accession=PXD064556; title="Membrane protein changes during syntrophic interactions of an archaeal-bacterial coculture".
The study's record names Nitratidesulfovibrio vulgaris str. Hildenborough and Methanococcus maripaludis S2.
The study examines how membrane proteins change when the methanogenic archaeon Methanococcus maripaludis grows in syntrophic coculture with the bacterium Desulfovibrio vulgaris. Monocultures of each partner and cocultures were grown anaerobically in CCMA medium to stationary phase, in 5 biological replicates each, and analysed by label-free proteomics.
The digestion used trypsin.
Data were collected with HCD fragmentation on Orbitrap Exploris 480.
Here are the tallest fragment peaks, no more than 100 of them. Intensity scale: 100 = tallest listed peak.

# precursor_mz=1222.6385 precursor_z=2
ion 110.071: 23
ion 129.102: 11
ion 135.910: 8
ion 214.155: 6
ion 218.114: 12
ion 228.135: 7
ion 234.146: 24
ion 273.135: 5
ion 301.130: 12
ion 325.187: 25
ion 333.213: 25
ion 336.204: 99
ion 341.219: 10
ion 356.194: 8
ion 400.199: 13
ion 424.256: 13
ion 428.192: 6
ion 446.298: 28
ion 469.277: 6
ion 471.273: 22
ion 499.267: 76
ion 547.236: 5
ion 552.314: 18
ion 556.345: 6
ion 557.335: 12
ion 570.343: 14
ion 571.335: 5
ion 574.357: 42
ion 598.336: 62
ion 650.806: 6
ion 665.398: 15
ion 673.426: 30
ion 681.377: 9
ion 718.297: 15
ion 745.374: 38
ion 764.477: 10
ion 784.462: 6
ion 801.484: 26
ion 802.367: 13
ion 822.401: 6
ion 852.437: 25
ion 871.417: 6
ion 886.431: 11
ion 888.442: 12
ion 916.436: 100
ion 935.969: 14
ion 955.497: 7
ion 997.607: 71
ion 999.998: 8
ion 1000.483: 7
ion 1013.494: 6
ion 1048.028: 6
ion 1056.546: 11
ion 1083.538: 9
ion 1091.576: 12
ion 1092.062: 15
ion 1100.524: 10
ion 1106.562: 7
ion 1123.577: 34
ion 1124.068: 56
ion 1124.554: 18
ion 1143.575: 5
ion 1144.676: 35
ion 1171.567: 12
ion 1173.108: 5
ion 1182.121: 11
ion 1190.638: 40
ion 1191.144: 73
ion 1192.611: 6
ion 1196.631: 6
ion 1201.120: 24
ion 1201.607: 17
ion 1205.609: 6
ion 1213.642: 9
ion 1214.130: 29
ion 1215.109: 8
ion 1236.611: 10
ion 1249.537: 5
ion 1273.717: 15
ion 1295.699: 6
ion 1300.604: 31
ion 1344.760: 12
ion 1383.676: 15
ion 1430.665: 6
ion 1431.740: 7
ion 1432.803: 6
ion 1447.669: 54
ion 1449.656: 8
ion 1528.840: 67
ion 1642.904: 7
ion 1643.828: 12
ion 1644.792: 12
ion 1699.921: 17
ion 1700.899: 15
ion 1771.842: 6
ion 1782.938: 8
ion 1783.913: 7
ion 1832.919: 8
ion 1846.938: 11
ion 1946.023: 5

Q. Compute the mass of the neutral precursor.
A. It comes to 2443.262 Da, via (m/z − 1.00728) × 2.

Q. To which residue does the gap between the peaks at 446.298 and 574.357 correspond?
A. The gap amounts to 128.059; the matching residue is glutamine (Q) at residue mass 128.059.

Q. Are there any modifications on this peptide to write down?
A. Yes, it carries oxidation on M6.

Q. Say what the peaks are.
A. y2 = 234.146; y3 = 333.213; y4 = 446.298; y5 = 574.357; y6 = 673.426; y7 = 801.484; y9 = 997.607; y10 = 1144.676; y11 = 1273.717; y12 = 1344.760; y14 = 1528.840; y16 = 1699.921; y17 = 1846.938; y18 = 1946.023; y20²⁺ = 1123.577; y21²⁺ = 1173.108; b3 = 336.204; b4 = 499.267; b5 = 598.336; b6 = 745.374; b8 = 916.436; b9 = 1013.494; b10 = 1100.524; b11 = 1171.567; b12 = 1300.604; b12²⁺ = 650.806; b13 = 1447.669; b15²⁺ = 822.401; b16 = 1771.842; b16²⁺ = 886.431; b17²⁺ = 935.969; b18²⁺ = 999.998; b19²⁺ = 1056.546; y1-H2O = 129.102; y5-H2O = 556.345; y5-NH3 = 557.335; y7-NH3 = 784.462; y17-CH4SO = 1782.938; y20-CH4SO²⁺ = 1091.576; b6-CH4SO = 681.377; b8-CH4SO = 852.437; b12-CH4SO = 1236.611; b13-CH4SO = 1383.676; b19-NH3²⁺ = 1048.028; a4 = 471.273; a5 = 570.343; a8 = 888.442; precursor-CH4SO²⁺ = 1190.638; precursor-H2O²⁺ = 1213.642; precursor-NH3²⁺ = 1214.130; int VQ = 228.135; int HY-CO = 273.135; int HY = 301.130; int PVQ = 325.187; int VQL = 341.219; int QVQ = 356.194; int VHY = 400.199; int PVQV = 424.256; int QVQL = 469.277; int HYVM[Oxidation] = 547.236; int PVQVQ = 552.314; int PVQVQL = 665.398; H immonium = 110.071; precursor-CH4SO²⁺+i = 1191.144

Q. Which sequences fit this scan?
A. VVHYVM[Oxidation]GNPSAEFPVQVQLVSK [confident]

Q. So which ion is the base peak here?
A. The peak at m/z 916.436 belongs to b8, i.e. the first 8 residues (VVHYVMGN), charge 1+.

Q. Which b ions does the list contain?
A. b3, b4, b5, b6, b8, b9, b10, b11, b12, b13, b15, b16, b17, b18 and b19.

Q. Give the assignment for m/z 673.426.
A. The ion observed at m/z 673.426 is y6. It represents the last 6 residues (VQLVSK), charge 1+.

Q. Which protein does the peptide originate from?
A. Large ribosomal subunit protein uL16 (rpl10e, Q6LXR0, Methanococcus maripaludis), residues 31 to 52.